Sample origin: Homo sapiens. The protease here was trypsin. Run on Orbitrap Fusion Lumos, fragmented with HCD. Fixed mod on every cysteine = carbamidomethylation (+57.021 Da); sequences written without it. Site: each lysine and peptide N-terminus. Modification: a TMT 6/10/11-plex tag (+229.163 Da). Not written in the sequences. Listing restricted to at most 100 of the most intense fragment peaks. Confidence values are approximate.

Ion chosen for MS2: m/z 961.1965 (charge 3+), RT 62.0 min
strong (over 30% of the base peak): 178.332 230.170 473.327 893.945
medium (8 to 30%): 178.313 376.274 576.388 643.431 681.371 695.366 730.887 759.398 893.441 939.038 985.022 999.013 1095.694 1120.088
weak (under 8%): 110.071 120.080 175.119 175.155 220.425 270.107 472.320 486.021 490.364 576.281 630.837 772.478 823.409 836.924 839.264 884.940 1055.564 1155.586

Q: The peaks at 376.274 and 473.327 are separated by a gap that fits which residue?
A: The spacing of 97.053 matches proline (P), whose residue mass is 97.053.

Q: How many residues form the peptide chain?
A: 22 residues.

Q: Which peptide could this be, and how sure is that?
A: ASEAKEGEEAGPGDPLLEAVPK
Posterior probability: 0.99

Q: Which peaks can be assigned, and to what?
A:
ion	m/z
whole tag	230.170
internal PGD	270.107
y1	376.274
y2	473.327
b8 2+	630.837
y4	643.431
b9 2+	695.366
b10 2+	730.887
b11 2+	759.398
y5	772.478
b14-H2O 2+	884.940
b14 2+	893.945
b16 2+	999.013
b17 2+	1055.564
y8	1095.694
b18 2+	1120.088
b19 2+	1155.586

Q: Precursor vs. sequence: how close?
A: Calculation gives m/z 961.1969, hence an error of -0.4 ppm.